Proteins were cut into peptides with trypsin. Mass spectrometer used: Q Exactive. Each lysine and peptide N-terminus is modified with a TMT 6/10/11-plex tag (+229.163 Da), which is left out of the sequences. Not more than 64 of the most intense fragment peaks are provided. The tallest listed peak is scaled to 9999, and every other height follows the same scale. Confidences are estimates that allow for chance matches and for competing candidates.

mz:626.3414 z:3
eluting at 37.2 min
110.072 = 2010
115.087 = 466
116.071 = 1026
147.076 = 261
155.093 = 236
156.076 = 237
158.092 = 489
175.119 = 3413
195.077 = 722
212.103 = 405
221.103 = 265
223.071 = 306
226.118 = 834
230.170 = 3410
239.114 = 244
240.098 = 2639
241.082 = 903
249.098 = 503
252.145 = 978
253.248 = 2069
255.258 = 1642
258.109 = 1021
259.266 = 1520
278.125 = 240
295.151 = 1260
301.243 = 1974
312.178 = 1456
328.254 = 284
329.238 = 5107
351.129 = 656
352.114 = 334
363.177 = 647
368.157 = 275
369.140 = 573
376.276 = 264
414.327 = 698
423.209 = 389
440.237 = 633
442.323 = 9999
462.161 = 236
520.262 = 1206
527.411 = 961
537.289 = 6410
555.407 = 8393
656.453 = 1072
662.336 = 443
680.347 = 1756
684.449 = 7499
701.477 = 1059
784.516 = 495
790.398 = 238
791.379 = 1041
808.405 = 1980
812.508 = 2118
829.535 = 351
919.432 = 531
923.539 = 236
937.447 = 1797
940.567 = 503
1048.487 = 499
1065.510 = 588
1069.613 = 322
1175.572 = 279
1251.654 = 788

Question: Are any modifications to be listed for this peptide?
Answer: Yes. Modification entry: methylation on E9.

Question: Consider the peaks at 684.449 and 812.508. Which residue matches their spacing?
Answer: Observed 128.059, residue mass 128.059, matched to glutamine (Q).

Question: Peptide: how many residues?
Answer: Residues: 13.

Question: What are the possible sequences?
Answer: VLLEQQEQE(me)PQHR
Assignment confidence: 0.90

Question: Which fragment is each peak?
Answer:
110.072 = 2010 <imm. H>
115.087 = 466 <?>
116.071 = 1026 <?>
147.076 = 261 <?>
155.093 = 236 <?>
156.076 = 237 <?>
158.092 = 489 <y1-NH3>
175.119 = 3413 <y1>
195.077 = 722 <?>
212.103 = 405 <?>
221.103 = 265 <?>
223.071 = 306 <?>
226.118 = 834 <internal-PQ>
230.170 = 3410 <tag ion>
239.114 = 244 <?>
240.098 = 2639 <internal-EQ-H2O>
241.082 = 903 <?>
249.098 = 503 <?>
252.145 = 978 <?>
253.248 = 2069 <?>
255.258 = 1642 <?>
258.109 = 1021 <internal-EQ>
259.266 = 1520 <?>
278.125 = 240 <?>
295.151 = 1260 <y2-NH3>
301.243 = 1974 <a1>
312.178 = 1456 <y2>
328.254 = 284 <?>
329.238 = 5107 <b1>
351.129 = 656 <?>
352.114 = 334 <?>
363.177 = 647 <internal-PQH>
368.157 = 275 <?>
369.140 = 573 <?>
376.276 = 264 <?>
414.327 = 698 <a2>
423.209 = 389 <y3-NH3>
440.237 = 633 <y3>
442.323 = 9999 <b2>
462.161 = 236 <?>
520.262 = 1206 <y4-NH3>
527.411 = 961 <a3>
537.289 = 6410 <y4>
555.407 = 8393 <b3>
656.453 = 1072 <a4>
662.336 = 443 <y5-H2O>
680.347 = 1756 <y5>
684.449 = 7499 <b4>
701.477 = 1059 <?>
784.516 = 495 <a5>
790.398 = 238 <y6-H2O>
791.379 = 1041 <y6-NH3>
808.405 = 1980 <y6>
812.508 = 2118 <b5>
829.535 = 351 <?>
919.432 = 531 <y7-H2O>
923.539 = 236 <b6-NH3>
937.447 = 1797 <y7>
940.567 = 503 <b6>
1048.487 = 499 <y8-NH3>
1065.510 = 588 <y8>
1069.613 = 322 <b7>
1175.572 = 279 <?>
1251.654 = 788 <?>

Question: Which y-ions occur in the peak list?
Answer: y1, y2, y3, y4, y5, y6, y7 and y8.

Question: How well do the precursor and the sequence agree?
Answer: The calculated m/z equals 626.3408; accordingly, the error equals +1.0 ppm.

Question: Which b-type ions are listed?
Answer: b1, b2, b3, b4, b5, b6 and b7.

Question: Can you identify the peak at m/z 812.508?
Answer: m/z 812.508 is b5: the first 5 residues (VLLEQ), charge 1+.